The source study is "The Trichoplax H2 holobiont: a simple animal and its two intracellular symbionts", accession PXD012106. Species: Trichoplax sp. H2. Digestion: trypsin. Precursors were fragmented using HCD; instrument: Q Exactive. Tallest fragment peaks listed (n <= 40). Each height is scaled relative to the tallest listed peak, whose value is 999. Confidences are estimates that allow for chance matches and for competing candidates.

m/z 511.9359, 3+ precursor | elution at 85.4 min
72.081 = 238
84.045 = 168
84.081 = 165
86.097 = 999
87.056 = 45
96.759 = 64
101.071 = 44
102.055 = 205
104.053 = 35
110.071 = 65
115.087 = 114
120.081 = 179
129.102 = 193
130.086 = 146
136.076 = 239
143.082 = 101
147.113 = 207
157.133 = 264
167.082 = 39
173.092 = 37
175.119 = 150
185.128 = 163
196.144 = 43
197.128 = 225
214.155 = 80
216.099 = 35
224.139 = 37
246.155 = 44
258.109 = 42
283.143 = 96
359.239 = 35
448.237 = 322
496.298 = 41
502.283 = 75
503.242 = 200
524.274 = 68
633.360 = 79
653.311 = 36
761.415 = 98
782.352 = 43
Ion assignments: 175.12 -> y1+ +R; 246.16 -> y2+ +A; 359.24 -> y3+ +I; 496.30 -> y4+ +H; 633.36 -> y5+ +H; 761.42 -> y6+ +Q; 185.13 -> b2+ +LA; 157.13 -> a2+; 84.05 -> immonium E-H2O; 86.10 -> immonium L/I; 87.06 -> immonium N; 101.07 -> immonium Q; 102.06 -> immonium E; 104.05 -> immonium M; 110.07 -> immonium H
Putative peptide: LAEMNTIQHHIAR
Confidence in the match: near certain
Modified residues: none | Theoretical neutral mass: 1532.7882 Da | Mass error: -1.5 ppm | Share of listed intensity explained: 45% | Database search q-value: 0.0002 | Protein: Acyl-CoA dehydrogenase family member 11 (TRIADDRAFT_22230, B3RRY6) | Position in protein: 661-673 | Observed mass: 1532.786 Da | Order not shown by the fragments: L1-A2, E3-I7